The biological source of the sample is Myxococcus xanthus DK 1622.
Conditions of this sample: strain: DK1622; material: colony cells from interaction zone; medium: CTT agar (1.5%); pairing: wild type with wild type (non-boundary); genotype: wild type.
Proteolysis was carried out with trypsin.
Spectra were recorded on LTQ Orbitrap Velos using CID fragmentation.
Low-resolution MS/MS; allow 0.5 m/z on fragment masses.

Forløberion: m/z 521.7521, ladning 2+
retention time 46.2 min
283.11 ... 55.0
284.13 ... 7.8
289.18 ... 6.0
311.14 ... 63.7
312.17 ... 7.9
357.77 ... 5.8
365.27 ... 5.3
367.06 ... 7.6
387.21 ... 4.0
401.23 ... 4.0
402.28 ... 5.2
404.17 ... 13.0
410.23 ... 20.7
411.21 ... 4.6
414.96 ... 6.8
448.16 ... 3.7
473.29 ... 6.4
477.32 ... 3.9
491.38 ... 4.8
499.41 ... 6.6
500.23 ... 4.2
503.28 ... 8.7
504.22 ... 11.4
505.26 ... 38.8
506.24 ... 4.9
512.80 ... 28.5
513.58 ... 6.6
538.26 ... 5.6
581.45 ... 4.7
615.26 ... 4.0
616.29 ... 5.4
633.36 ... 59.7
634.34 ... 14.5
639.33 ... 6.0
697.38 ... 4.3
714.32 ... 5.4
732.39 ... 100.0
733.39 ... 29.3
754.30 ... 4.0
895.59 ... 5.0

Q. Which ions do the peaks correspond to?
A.
mz,ion
289.18,y3
404.17,y4
505.26,y5
633.36,y6
732.39,y7
895.59,y8
311.14,b2
410.23,b3
538.26,b4
639.33,b5
754.30,b6
387.21,y4-NH3
615.26,y6-H2O
616.29,y6-NH3
714.32,y7-H2O
283.11,a2
512.80,prec-H2O++
411.21,b3 isotope
506.24,y5 isotope
634.34,y6 isotope
733.39,y7 isotope

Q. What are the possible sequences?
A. FYVQTDGGR 99%

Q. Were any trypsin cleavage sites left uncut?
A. There are none.

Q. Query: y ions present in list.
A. y3, y4, y5, y6, y7 and y8.